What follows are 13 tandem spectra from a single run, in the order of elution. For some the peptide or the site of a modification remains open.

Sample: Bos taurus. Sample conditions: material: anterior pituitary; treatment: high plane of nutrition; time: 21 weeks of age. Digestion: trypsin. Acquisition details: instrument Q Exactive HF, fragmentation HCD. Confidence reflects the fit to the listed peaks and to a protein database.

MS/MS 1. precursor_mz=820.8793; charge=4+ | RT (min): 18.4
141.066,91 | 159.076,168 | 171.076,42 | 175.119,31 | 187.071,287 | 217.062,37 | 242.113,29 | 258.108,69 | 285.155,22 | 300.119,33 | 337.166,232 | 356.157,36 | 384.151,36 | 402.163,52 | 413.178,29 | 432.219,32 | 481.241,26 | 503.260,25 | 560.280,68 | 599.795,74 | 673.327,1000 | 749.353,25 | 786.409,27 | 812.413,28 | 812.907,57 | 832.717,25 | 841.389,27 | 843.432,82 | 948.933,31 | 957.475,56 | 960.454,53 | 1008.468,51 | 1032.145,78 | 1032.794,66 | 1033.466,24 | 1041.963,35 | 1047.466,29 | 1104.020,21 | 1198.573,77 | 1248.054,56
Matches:
1) GEAGSP[+15.9949]GIAGPKGEDGKDGSP[+15.9949]GEP[+15.9949]GANGLP[+15.9949]GAAGER: less likely, 30%
Marked peaks:
673.33 → y7
187.07 → b2
337.17 → y7(2+)
159.08 → a2
843.43 → y9
1032.15 → y34(3+)
1198.57 → y13
599.80 → y13(2+)
258.11 → b3
560.28 → y6
1248.05 → b28(2+)
957.48 → y10
960.45 → y31(3+)
402.16 → b5
1008.47 → y33(3+)
171.08 → int P[+15.9949]G
384.15 → b5-18
356.16 → int P[+15.9949]GAN
1041.96 → b23(2+)
300.12 → int P[+15.9949]GE
432.22 → y4
175.12 → y1
948.93 → b21(2+)
413.18 → int P[+15.9949]GANG
242.11 → int P[+15.9949]GA
786.41 → y8
749.35 → y16(2+)
503.26 → y5
285.16 → int NGL

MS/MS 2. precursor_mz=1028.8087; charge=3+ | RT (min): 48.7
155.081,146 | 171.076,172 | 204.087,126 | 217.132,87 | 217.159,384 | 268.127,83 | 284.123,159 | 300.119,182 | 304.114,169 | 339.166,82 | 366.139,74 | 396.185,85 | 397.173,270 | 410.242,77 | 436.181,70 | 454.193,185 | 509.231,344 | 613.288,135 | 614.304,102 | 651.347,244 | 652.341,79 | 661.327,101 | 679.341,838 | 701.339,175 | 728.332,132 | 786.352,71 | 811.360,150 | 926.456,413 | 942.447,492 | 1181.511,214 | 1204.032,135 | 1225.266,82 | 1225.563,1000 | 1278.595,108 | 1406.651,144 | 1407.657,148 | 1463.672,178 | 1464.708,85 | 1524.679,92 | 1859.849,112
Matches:
1) GLP[+15.9949]GPP[+15.9949]GAP[+15.9949]GPQGFQGPP[+15.9949]GEPGEP[+15.9949]GASGPMGPR: less likely, 35%
Marked peaks:
1225.56 → y13
679.34 → b8
942.45 → y10
509.23 → int P[+15.9949]GPP[+15.9949]GA
397.17 → int PP[+15.9949]GE
651.35 → a8
454.19 → int P[+15.9949]GEPG
300.12 → int P[+15.9949]GE
1463.67 → b16
701.34 → y7
171.08 → int P[+15.9949]G
284.12 → int GEP
811.36 → y17(2+)
1407.66 → b15+i
155.08 → int GP
1406.65 → b15
613.29 → y13(2+)
1859.85 → b20
1278.60 → b14
614.30 → y6
661.33 → b8-18
1524.68 → y16
396.19 → int P[+15.9949]GPQ
268.13 → int P[+15.9949]GP
339.17 → int PP[+15.9949]GA

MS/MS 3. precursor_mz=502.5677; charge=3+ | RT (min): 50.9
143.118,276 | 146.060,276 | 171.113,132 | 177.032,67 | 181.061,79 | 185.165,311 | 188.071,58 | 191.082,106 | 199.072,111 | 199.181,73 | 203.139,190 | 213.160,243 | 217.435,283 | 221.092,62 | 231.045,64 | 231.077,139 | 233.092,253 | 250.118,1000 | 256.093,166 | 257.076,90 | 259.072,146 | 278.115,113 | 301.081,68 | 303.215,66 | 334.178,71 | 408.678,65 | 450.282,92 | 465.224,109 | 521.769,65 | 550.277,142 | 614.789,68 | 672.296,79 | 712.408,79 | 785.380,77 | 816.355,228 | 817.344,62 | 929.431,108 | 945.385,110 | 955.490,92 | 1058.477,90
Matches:
1) NYGLLSC[+305.0682]FRK: more likely than not, 70%
Marked peaks:
250.12 → a2
278.12 → b2
945.39 → y5
450.28 → y3
1058.48 → y6
334.18 → int YGL
614.79 → y8(2+)
303.22 → y2

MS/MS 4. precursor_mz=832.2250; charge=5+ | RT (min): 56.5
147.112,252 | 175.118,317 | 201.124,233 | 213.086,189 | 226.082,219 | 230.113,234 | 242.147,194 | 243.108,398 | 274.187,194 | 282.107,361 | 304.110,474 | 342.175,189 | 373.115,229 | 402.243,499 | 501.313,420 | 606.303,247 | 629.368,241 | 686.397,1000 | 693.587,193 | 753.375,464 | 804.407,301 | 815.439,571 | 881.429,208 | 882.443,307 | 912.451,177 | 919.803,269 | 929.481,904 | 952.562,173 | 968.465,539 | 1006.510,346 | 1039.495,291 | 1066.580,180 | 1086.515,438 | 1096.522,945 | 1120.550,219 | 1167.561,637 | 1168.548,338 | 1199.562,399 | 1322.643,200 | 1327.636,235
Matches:
1) VVLNSRPGKN[+0.9840]GHPVAENFRVEEVNLPDC[+57.0215]VNEGQVQVR: about even, 50%
2) VVLN[+0.9840]SRPGKNGHPVAENFRVEEVNLPDC[+57.0215]VNEGQVQVR: less likely, 20%
3) VVLNSRPGKNGHPVAENFRVEEVN[+0.9840]LPDC[+57.0215]VNEGQVQVR: less likely, 5%
4) VVLNSRPGKNGHPVAEN[+0.9840]FRVEEVNLPDC[+57.0215]VNEGQVQVR: less likely, 5%
Too few site-determining ions to place the modification firmly.
Organism: Bos taurus
Marked peaks for the first candidate:
686.40 → y6
929.48 → y8
815.44 → y7
402.24 → y3
501.31 → y4
175.12 → y1
919.80 → b25(3+)
629.37 → y5
373.12 → int PDC[+57.0215]
1120.55 → y19(2+)
274.19 → y2
1066.58 → b10
912.45 → y8-17

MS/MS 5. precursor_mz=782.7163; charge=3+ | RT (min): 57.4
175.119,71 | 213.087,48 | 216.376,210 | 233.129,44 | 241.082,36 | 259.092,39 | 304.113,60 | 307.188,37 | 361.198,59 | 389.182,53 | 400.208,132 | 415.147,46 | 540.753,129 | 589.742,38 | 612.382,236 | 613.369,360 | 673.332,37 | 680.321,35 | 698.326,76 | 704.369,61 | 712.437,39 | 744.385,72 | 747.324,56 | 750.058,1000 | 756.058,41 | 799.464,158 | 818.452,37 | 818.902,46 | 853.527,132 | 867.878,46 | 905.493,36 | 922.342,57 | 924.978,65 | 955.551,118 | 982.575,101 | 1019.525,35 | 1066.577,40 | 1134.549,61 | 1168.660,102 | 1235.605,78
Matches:
1) GWRPNS[+79.9663]REDSVEAGLPLQVR: highly likely, 85%
Theoretical neutral mass: 2345.1278 Da; Matched intensity: 55%; Backbone bonds with an ion: 6 of 19; Organism: Bos taurus; Residues the ladder does not order: G1-R3, P4-D9, S10-V11, A13-L15, P16-V19
Marked peaks:
750.06 → parent-98(3+)
612.38 → y5
400.21 → b3
853.53 → y8
540.75 → b9-98(2+)
1168.66 → y11
982.58 → y9
698.33 → b12-98(2+)
175.12 → y1
924.98 → y17-98(2+)
747.32 → b12(2+)
818.90 → b15-98(2+)
867.88 → b15(2+)
589.74 → b9(2+)
680.32 → b6-98

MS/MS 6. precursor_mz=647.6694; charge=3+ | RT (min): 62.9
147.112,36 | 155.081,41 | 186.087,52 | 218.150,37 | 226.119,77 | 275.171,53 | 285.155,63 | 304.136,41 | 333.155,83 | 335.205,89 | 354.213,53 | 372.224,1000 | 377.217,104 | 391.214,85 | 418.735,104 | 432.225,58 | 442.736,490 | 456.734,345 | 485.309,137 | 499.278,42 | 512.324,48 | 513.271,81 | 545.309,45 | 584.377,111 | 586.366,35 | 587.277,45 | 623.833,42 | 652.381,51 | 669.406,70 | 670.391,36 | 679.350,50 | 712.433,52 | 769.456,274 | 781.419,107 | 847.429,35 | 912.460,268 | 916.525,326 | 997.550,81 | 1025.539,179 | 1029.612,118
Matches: no reliable match

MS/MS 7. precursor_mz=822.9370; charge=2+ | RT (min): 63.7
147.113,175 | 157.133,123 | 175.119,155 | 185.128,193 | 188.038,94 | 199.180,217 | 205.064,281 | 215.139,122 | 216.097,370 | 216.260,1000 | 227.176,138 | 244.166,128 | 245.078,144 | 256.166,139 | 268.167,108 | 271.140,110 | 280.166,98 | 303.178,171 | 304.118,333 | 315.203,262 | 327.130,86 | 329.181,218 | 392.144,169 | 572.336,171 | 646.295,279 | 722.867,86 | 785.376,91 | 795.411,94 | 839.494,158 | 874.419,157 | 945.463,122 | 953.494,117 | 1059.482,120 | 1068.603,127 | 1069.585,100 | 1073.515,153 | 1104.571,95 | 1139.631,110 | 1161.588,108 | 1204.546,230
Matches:
1) EDFIATQGPLPNTLK isolated at M+1: highly likely, 90%
Theoretical neutral mass: 1642.8566 Da; Matched intensity: 15%; Backbone bonds with an ion: 7 of 14; Organism: Bos taurus; Residues the ladder does not order: E1-D2, T6-Q7, G8-L10, P11-L14
Marked peaks:
147.11 → y1
572.34 → y5
392.14 → b3
839.49 → y8
245.08 → b2
1068.60 → y10
1139.63 → y11

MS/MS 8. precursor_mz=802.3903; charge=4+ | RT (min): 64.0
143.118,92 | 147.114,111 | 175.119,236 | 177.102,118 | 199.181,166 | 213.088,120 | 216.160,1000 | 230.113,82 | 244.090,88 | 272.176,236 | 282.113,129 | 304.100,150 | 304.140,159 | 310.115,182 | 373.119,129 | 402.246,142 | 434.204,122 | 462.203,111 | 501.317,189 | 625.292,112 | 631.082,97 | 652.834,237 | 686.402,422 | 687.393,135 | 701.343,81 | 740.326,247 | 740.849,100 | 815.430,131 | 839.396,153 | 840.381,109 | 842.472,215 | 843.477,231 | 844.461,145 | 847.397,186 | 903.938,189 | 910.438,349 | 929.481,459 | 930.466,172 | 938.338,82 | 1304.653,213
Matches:
1) N[+0.9840]GHPVAENFRVEEVNLPDC[+57.0215]VNEGQVQVR: highly likely, 85%
Theoretical neutral mass: 3205.5211 Da; Matched intensity: 31%; Backbone bonds with an ion: 10 of 27; Organism: Bos taurus; Residues the ladder does not order: N1-H3, P4-E13, V14-N15, P17-V20, G23-Q24, Q26-V27
Marked peaks:
929.48 → y8
686.40 → y6
175.12 → y1
903.94 → b16(2+)
501.32 → y4
847.40 → b15(2+)
310.12 → b3
402.25 → y3
815.43 → y7
373.12 → int PDC[+57.0215]
740.85 → b13(2+)

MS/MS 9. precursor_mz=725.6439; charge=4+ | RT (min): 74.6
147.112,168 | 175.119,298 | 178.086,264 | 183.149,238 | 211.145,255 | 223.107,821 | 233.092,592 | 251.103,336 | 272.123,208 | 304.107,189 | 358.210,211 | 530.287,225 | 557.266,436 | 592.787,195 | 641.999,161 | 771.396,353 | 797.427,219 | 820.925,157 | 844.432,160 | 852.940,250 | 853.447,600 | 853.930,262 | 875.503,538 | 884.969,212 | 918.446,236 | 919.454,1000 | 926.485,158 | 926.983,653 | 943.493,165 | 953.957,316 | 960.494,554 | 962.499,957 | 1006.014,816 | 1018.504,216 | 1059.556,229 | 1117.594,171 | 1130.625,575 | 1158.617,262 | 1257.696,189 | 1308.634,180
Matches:
1) AVDRDVREGADLLMVKPGTPYLDIVR isolated at M+1: highly likely, 90%
Theoretical neutral mass: 2897.5433 Da; Matched intensity: 20%; Backbone bonds with an ion: 7 of 25; Organism: Bos taurus; Residues the ladder does not order: A1-D5, V6-D11, L12-M14, P17-T19, P20-V25
Marked peaks:
1130.63 → y10
875.50 → y7
557.27 → b5
771.40 → b14(2+)
175.12 → y1
884.97 → b16(2+)
592.79 → b11(2+)
820.93 → b15(2+)

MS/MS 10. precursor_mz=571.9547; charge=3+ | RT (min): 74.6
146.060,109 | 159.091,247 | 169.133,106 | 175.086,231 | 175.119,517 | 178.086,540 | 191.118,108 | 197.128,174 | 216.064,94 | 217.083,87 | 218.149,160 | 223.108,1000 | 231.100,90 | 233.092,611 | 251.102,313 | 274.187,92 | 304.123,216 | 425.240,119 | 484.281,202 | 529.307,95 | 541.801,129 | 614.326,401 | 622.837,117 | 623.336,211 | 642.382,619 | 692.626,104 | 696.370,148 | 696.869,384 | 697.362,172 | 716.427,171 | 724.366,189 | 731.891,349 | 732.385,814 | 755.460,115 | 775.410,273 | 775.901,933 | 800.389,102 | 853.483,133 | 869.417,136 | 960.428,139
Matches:
1) YSAFYN[+0.9840]LLHC[+57.0215]LRR: almost certain, 98%
Theoretical neutral mass: 1712.8457 Da; Matched intensity: 49%; Backbone bonds with an ion: 7 of 12; Residues the ladder does not order: L7-R12
Marked peaks:
223.11 → a2
775.90 → y12(2+)
732.39 → y11(2+)
233.09 → b2-18
175.12 → y1
696.87 → y10(2+)
251.10 → b2
623.34 → y9(2+)
484.28 → y7(2+)
724.37 → y5-17
541.80 → y8(2+)

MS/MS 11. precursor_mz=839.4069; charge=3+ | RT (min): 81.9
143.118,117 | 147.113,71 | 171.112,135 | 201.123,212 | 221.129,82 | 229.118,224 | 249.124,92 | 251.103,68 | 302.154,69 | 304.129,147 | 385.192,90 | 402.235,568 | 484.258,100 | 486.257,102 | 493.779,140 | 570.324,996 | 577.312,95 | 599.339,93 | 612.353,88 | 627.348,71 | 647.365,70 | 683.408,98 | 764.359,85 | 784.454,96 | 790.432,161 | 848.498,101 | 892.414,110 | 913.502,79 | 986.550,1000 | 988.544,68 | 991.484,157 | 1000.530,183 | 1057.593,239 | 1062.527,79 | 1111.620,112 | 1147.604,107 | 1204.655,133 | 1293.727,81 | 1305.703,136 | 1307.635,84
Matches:
1) [+57.0215]-YSIQNTQVAFC[+57.0215]FSETIPAPTGK: less likely, 30%
Marked peaks:
570.32 → y6
402.24 → y4
201.12 → int SI
1000.53 → y10
991.48 → b8
171.11 → int VA
143.12 → int VA-28
892.41 → b7
1147.60 → y11
683.41 → y7
784.45 → y8
764.36 → b6
1307.64 → y12
913.50 → y9
1062.53 → b9
147.11 → y1

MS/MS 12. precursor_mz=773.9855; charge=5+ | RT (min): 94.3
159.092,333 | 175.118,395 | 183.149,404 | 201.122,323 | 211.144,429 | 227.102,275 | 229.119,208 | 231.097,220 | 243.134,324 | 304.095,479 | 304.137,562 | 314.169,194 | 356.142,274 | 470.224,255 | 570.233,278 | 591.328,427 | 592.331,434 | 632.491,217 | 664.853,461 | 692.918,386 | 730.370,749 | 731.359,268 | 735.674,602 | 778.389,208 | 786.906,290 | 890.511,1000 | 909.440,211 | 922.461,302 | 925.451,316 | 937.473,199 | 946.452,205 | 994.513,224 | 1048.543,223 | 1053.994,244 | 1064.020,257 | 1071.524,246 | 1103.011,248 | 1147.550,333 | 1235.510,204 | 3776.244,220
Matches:
1) TEAQFHGLFVLSHPASFTSSM[+15.9949]IMSVDHPGLTFSLR isolated at M+2: about even, 50%
2) TEAQFHGLFVLSHP[+15.9949]ASFTSSMIMSVDHPGLTFSLR isolated at M+2: less likely, 5%
Too few site-determining ions to place the modification firmly.
Marked peaks for the first candidate:
890.51 → y8
730.37 → y13(2+)
664.85 → y12(2+)
175.12 → y1
786.91 → y14(2+)
1064.02 → b20-18(2+)
1071.52 → y19(2+)
231.10 → b2
778.39 → y14-17(2+)
946.45 → b26(3+)

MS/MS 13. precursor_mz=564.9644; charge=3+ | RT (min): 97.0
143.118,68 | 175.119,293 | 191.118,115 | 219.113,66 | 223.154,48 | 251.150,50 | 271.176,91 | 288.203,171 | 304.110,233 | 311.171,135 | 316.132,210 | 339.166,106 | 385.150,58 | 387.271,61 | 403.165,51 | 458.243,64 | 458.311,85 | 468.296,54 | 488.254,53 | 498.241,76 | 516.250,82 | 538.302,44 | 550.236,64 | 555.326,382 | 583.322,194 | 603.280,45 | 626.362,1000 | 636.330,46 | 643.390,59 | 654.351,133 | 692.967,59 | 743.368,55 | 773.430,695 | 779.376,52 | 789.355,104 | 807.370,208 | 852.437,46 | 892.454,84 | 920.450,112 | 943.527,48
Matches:
1) FPAM[+15.9949]SLSGLFAN[-17.0265]AVLR: about even, 45%
2) FP[+15.9949]AMSLSGLFAN[-17.0265]AVLR: less likely, 30%
Too few site-determining ions to place the modification firmly.
Marked peaks for the first candidate:
626.36 → y6
773.43 → y7
555.33 → y5
175.12 → y1
316.13 → int PAM[+15.9949]
807.37 → b8
288.20 → y2
191.12 → int FA-28
920.45 → b9
339.17 → int AN[-17.0265]AV
789.36 → b8-18
271.18 → y2-17
458.31 → y4
892.45 → a9
516.25 → int PAM[+15.9949]SL
219.11 → int FA
550.24 → b5
387.27 → y3
743.37 → b8-64
779.38 → a8
403.17 → int PAM[+15.9949]S
943.53 → y9
603.28 → int PAM[+15.9949]SLS
538.30 → y5-17